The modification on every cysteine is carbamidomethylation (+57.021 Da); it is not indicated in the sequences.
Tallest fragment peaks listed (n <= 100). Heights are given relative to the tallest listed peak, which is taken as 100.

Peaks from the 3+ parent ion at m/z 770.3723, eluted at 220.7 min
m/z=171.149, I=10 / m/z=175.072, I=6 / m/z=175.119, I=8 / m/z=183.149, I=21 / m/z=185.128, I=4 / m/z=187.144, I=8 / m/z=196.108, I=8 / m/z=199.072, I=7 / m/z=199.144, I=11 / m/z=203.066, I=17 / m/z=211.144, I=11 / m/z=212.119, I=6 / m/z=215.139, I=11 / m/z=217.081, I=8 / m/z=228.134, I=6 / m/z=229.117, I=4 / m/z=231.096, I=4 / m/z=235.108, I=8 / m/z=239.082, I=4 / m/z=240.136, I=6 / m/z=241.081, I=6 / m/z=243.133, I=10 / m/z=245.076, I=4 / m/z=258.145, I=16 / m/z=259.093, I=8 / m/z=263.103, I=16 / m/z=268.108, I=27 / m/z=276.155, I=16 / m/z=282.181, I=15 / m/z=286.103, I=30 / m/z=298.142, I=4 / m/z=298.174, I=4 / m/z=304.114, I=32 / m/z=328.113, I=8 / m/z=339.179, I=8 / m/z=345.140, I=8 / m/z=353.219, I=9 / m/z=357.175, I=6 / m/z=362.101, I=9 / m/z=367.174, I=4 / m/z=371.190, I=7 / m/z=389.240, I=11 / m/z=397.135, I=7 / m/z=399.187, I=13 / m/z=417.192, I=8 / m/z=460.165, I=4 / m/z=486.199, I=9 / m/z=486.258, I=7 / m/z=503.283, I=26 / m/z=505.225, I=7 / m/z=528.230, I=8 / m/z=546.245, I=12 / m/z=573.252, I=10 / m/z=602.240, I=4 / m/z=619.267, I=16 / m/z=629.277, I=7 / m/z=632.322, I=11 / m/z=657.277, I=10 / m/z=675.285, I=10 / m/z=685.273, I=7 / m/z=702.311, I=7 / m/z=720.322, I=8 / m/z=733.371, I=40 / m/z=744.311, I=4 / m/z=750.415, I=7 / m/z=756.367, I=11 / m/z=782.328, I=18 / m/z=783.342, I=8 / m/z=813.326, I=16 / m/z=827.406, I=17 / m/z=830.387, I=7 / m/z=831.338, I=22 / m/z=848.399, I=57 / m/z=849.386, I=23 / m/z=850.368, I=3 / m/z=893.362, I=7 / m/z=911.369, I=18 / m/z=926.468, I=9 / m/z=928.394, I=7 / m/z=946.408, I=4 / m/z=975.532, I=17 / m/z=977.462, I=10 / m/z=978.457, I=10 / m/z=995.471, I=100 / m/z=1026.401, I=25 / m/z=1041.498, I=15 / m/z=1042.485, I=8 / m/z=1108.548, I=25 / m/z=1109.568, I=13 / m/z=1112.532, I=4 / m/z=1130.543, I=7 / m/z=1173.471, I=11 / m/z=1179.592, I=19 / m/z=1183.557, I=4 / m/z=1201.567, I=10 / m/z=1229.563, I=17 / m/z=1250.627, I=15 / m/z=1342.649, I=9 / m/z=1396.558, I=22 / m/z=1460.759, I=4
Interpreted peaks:
m/z 276.155: y2 +EK
m/z 389.240: y3 +L
m/z 503.283: y4 +N
m/z 632.322: y5 +E
m/z 733.371: y6 +T
m/z 848.399: y7 +D
m/z 995.471: y8 +F
m/z 1108.548: y9 +I
m/z 1179.592: y10 +A
m/z 1250.627: y11 +A
m/z 1460.759: y13 +PI
m/z 203.066: b2 +SD
m/z 304.114: b3 +T
m/z 546.245: b5 +LE
m/z 675.285: b6 +E
m/z 946.408: b9 +SSP
m/z 1201.567: b12 +IAA
m/z 258.145: y2-H2O
m/z 486.258: y4-NH3
m/z 830.387: y7-H2O
m/z 977.462: y8-H2O
m/z 286.103: b3-H2O
m/z 399.187: b4-H2O
m/z 528.230: b5-H2O
m/z 657.277: b6-H2O
m/z 744.311: b7-H2O
m/z 831.338: b8-H2O
m/z 928.394: b9-H2O
m/z 1183.557: b12-H2O
m/z 175.072: a2
m/z 183.149: int. PI-CO
m/z 185.128: int. IA
m/z 187.144: int. TL-CO
m/z 199.072: int. DT-H2O
m/z 211.144: int. PI
m/z 215.139: int. TL
m/z 217.081: int. DT
m/z 228.134: int. NL
m/z 231.096: int. TE
m/z 235.108: int. FD-CO
m/z 241.081: int. EE-H2O
m/z 243.133: int. LE
m/z 259.093: int. EE
m/z 263.103: int. FD
m/z 282.181: int. PIA
m/z 298.174: int. SPI
m/z 345.140: int. TEN
m/z 353.219: int. PIAA
m/z 357.175: int. ENL
m/z 460.165: int. DTEN
m/z 978.457: y8-H2O M+1
ID: SDTLEESSPIAAIFDTENLEK [0.99]
Chemical formula: C99H157N23O40; Theoretical neutral mass: 2308.0958 Da; Matched intensity: 59%; Cleavages seen: 16 of 20; Protein's organism: Homo sapiens; Measured neutral mass: 2308.095 Da

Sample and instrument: Species: Homo sapiens. Sample conditions: material: colon mucosa biopsy (sigmoid); clinical group: healthy control; method: nanoLC C18, Q Exactive Plus, positive DDA, label-free. Frag. method: HCD.